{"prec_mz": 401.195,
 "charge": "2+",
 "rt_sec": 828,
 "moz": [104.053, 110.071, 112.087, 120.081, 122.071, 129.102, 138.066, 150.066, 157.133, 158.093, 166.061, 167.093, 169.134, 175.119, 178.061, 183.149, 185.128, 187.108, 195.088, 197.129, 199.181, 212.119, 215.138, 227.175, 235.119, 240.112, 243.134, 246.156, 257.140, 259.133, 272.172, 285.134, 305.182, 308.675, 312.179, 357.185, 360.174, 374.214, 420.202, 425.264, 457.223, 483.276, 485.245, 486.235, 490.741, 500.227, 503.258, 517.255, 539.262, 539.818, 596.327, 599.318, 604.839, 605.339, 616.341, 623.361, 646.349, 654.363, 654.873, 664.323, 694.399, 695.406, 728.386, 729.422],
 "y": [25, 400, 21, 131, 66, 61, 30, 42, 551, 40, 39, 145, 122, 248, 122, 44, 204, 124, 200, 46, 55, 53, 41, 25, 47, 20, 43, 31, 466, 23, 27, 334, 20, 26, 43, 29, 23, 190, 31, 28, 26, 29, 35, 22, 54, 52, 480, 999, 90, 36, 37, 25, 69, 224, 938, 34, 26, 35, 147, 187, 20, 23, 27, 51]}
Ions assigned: y(1) (175.119); y(4) (420.202); y(5) (517.255); y(5)++ (259.133); y(6) (664.323); b(2) (285.134); y(1)-NH3 (158.093); y(5)-NH3 (500.227); a(2) (257.140); immonium M (104.053); immonium H (110.071); immonium R-NH3 (112.087); immonium F (120.081)
Best candidate: HFPGMGR
ID confidence: probable
Modified residues: none
Chemical formula: C35H52N12O8S
Source protein: beta-N-acetylhexosaminidase (Amuc_2109, B2UPP0)
Protein's organism: Akkermansia muciniphila
Precursor neutral mass: 800.375 Da
Order taken from the database: G4-G6
Likely co-fragmented peptide: ALLEQAR, charge 2, m/z 400.74; its peaks: b(2) (185.128); y(2) (246.156); y(3) (374.214); y(4) (503.258); y(5) (616.341); y(6) (729.422)

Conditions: Source organism: Akkermansia muciniphila ATCC BAA-835. The study examines how the gut bacterium Akkermansia muciniphila MucT adapts at the proteome level to dietary proanthocyanidins, with attention to iron acquisition and xenosiderophore uptake. Cultures were grown in basal medium with cranberry PACs, grape skin PACs, urolithin A or a vehicle control, in triplicate, and harvested after 12 and 21 hours. Sample conditions: strain: MucT (ATCC BAA-835); material: cells; medium: basal medium; treatment: vehicle control; time: 12 h. Digestion protease: trypsin. The spectra come from Orbitrap Exploris 480, and fragmentation was by HCD.